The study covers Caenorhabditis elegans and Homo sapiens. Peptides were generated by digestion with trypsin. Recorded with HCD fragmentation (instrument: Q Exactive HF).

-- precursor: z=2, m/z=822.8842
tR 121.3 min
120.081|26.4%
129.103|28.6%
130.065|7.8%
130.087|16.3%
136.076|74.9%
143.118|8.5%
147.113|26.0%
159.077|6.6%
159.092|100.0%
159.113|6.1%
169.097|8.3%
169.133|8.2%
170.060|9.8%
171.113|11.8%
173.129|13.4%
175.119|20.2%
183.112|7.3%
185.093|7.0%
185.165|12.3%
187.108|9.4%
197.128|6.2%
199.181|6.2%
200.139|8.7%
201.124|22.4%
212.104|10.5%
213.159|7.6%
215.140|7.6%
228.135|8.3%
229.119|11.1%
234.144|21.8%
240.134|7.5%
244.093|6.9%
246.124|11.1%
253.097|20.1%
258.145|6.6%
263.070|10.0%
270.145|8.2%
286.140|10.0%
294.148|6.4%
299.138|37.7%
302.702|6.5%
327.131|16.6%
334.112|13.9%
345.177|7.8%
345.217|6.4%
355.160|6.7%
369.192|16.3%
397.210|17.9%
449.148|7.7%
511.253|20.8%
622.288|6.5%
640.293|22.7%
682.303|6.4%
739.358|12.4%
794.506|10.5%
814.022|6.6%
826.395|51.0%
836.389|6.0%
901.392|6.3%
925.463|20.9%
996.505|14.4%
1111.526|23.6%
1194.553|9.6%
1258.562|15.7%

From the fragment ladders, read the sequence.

Precursor record: m/z 822.8842 | charge 2+ | neutral mass 1643.754 Da.

y series from the C-terminal end, starting value H2O + H+ (19.018):
y1 147.113: +128.095 = K
y2 234.144: +87.031 = S
y3 397.210: +163.066 = Y
y4 511.253: +114.043 = N
y5 640.293: +129.040 = E
y6 739.358: +99.065 = V
y7 826.395: +87.037 = S
y8 925.463: +99.068 = V
y9 996.505: +71.042 = A
y10 1111.526: +115.021 = D
y11 1258.562: +147.036 = M(+15.99)
Spacing between the final y ion and MH+: 386.20 = a gap that this step does not resolve

So far the sequence reads <gap 386.20>M[Oxidation]DAVSVENYSK, with masses in place of the unread parts.

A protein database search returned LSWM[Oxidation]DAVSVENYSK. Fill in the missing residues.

LSW accounts for the 386.20 gap (calc. 386.195).
Its calculated mass is 1643.750 Da, and the precursor gives 1643.754.

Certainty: 99%
Matched peaks: y1+ +K = 147.113, y2+ +S = 234.144, y3+ +Y = 397.210, y4+ +N = 511.253, y5+ +E = 640.293, y6+ +V = 739.358, y7+ +S = 826.395, y8+ +V = 925.463, y9+ +A = 996.505, y10+ +D = 1111.526, y11+ +M[Oxidation] = 1258.562, b2+ +LS = 201.124, y1-H2O+ = 129.103, y1-NH3+ = 130.087, y5-H2O+ = 622.288, b2-H2O+ = 183.112, b3-H2O+ = 369.192, a2+ = 173.129, int. AV-CO = 143.118, int. VS-CO = 159.113, int. VS-H2O = 169.097, int. AV = 171.113, int. VS = 187.108, int. VE = 229.119, int. AVS-H2O = 240.134, int. EN = 244.093, int. AVS = 258.145, int. M[Oxidation]D = 263.070, int. DAV = 286.140, int. WM[Oxidation]D = 449.148, immonium Y = 136.076, immonium W = 159.092